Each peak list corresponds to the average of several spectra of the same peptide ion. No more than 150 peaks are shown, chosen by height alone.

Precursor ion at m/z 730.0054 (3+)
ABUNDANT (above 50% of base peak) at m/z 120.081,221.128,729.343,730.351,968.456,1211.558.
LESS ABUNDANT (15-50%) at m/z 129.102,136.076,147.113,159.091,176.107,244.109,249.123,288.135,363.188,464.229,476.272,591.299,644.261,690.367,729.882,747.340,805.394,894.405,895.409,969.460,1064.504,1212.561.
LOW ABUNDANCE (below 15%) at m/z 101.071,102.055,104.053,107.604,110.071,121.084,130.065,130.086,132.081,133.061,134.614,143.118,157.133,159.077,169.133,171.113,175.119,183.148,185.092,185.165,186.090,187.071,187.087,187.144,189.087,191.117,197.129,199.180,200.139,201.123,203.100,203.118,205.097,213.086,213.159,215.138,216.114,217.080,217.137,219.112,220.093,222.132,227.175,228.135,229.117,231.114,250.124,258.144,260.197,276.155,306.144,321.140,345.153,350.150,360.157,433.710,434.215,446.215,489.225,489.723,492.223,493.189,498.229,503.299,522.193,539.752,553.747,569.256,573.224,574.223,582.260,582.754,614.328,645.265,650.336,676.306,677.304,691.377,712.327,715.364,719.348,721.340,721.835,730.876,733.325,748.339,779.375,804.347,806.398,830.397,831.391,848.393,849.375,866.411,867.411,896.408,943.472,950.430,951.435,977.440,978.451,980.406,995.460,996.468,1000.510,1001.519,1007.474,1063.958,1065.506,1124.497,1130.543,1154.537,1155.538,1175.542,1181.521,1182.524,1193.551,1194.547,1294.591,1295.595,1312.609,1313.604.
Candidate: FNREEAFTEGLDEM[Oxidation]GWLK, 99%
PTMs: oxidation on M14 | Molecular formula: C97H142N24O32S | Monoisotopic mass: 2186.9943 Da | Matched intensity: 33% | Bond coverage: 12 of 17 | From protein: Trimethylamine-N-oxide reductase 1 (torA, P33225) | Taxon: Escherichia coli
Peak assignments: Imm-E 102.055, Imm-M 104.053, Imm-F 120.081, Imm-F isotope 121.084, y1-H2O 129.102, y1-NH3 130.086, y1 147.113, Imm-W 159.091, b2-H2O 244.109, y2 260.197, b8-H2O++ 489.225, b8-H2O++ isotope 489.723, b8++ 498.229, y4 503.299, b9-H2O++ 553.747, b10-H2O++ 582.260, b10-NH3++ 582.754, y5 650.336, b5 676.306, b5 isotope 677.304, y12-H2O++ 712.327, a6 719.348, y12++ 721.340, y12++ isotope 721.835, b6 747.340, b6 isotope 748.339, y6 779.375, y7-CH4SO 830.397, y7-CH4SO isotope 831.391, a7 866.411, a7 isotope 867.411, b7 894.405, b7 isotope 895.409, b7 2nd isotope 896.408, b8-H2O 977.440, b8-H2O isotope 978.451, b8 995.460, b8 isotope 996.468, y9-CH4SO 1000.510, y9-CH4SO isotope 1001.519, y8 1007.474, y9 1064.504, y9 isotope 1065.506, b9 1124.497, y10-H2O 1175.542, b10 1181.521, b10 isotope 1182.524, y10 1193.551, y10 isotope 1194.547, b11 1294.591, b11 isotope 1295.595

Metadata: The analysed material came from Escherichia coli. Fragmentation: HCD.